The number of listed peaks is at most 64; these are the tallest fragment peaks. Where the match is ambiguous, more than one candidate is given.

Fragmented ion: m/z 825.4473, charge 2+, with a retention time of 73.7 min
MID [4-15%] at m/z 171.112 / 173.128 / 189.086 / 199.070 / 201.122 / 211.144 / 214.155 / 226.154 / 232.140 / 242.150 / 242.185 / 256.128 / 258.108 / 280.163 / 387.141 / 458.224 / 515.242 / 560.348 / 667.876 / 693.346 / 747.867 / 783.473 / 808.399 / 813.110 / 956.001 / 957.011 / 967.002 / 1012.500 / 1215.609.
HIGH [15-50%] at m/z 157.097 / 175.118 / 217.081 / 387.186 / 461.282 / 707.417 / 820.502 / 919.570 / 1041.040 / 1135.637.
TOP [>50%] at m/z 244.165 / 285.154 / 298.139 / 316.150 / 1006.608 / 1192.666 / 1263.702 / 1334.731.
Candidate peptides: no reliable match
Neutral mass: 1648.880 Da

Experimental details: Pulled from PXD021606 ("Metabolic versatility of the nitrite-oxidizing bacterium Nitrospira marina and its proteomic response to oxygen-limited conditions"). Taxon: Nitrospira marina Nb-295. Recorded for this sample: strain: Nb-295; material: cells. Proteins were digested with trypsin. The measurements were made on Q Exactive.